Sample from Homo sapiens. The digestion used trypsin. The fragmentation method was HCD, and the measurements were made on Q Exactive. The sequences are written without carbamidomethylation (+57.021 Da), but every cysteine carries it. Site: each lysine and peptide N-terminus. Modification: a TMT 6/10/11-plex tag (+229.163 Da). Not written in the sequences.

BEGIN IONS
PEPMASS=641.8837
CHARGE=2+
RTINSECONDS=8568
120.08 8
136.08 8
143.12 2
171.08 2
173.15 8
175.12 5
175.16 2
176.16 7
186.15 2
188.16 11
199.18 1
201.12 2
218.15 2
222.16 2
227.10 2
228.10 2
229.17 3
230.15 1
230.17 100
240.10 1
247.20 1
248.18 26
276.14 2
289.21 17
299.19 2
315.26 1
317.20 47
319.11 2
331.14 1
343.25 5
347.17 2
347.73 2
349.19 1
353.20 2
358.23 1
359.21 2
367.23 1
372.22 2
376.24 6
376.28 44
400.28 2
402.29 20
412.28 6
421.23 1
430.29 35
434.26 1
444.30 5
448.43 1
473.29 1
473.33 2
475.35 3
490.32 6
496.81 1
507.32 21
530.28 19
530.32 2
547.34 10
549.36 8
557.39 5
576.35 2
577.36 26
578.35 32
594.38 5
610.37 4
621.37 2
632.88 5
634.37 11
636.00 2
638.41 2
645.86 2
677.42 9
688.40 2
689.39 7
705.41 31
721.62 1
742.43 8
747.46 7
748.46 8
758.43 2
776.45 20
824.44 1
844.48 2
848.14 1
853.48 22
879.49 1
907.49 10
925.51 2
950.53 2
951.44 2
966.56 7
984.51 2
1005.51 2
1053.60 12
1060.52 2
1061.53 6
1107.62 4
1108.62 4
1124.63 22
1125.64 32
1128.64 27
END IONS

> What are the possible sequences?
SLFQAMK
ID confidence: 99%

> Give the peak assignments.
376.28 [y1], 507.32 [y2], 578.35 [y3], 853.48 [y5], 966.56 [y6], 317.20 [b1], 430.29 [b2], 577.36 [b3], 705.41 [b4], 776.45 [b5], 907.49 [b6], 688.40 [y4-H2O], 689.39 [y4-NH3], 412.28 [b2-H2O], 289.21 [a1], 402.29 [a2], 549.36 [a3], 677.42 [a4], 879.49 [a6], 632.88 [prec-H2O++], 276.14 [internal FQ], 331.14 [internal QAM], 347.17 [internal FQA], 120.08 [immonium F], 230.17 [tag ion]

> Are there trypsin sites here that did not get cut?
Zero missed sites.

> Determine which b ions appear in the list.
b1, b2, b3, b4, b5 and b6.

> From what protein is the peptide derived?
Plectin (PLEC, Q15149), residues 3918 to 3924.

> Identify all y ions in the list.
y1, y2, y3, y5 and y6.